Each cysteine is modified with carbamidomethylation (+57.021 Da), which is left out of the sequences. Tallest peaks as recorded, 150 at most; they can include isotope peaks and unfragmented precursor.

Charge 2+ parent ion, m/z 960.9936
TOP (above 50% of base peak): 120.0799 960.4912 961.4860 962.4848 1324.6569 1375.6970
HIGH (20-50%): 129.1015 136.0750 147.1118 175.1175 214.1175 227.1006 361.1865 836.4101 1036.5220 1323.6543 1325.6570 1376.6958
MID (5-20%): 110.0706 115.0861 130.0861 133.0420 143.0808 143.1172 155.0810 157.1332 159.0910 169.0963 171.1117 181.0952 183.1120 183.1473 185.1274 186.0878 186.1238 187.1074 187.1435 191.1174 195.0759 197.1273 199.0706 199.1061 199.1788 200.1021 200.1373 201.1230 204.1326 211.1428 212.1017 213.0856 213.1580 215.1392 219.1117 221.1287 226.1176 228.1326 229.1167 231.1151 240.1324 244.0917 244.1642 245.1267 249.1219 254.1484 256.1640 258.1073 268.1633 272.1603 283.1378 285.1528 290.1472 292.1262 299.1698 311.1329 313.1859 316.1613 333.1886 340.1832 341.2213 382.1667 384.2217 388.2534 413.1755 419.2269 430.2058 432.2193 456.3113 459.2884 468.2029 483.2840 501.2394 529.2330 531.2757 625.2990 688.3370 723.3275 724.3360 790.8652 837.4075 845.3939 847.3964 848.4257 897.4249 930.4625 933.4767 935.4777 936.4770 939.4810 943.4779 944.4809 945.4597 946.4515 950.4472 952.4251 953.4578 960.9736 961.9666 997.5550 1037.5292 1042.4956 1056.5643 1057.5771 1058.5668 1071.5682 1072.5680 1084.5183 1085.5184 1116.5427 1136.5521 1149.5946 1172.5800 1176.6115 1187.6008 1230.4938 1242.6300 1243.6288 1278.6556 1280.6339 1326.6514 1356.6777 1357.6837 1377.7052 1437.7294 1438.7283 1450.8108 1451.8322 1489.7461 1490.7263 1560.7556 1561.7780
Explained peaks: a2 = 115.0861, immonium F = 120.0799, y1-H2O = 129.1015, y1-NH3 = 130.0861, b2 = 143.0808, y1 = 147.1118, a3 = 186.1238, y2-NH3 = 187.1074, y2 = 204.1326, b3 = 214.1175, int ANP = 283.1378, int AAF = 290.1472, a4 = 333.1886, int PEL = 340.1832, b4 = 361.1865, int FANP = 430.2058, b5 = 432.2193, b6-NH3 = 529.2330, b7-H2O = 625.2990, y6 = 723.3275, y6 isotope = 724.3360, y7 = 836.4101, y7 isotope = 837.4075, y8 = 935.4777, y8 isotope = 936.4770, y9 = 1036.5220, y9 isotope = 1037.5292, y11 = 1278.6556, y12 = 1375.6970, y12 isotope = 1376.6958, y12 2nd isotope = 1377.7052, y13 = 1489.7461
Shortlist:
#1 AAAFANPELTVLNFEEGK (confidence 0.99)
Molecular formula: C87H133N21O28
Theoretical neutral mass: 1919.9629 Da
Explained intensity: 28%
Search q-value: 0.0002
Observed mass: 1919.973 Da

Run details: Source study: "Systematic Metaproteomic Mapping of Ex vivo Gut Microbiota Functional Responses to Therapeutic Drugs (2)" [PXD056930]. Conditions of this sample: organism: human gut metagenome; material: feces (ex vivo cultured gut microbiota). enzyme=trypsin. Measured on Orbitrap Exploris 480 (HCD).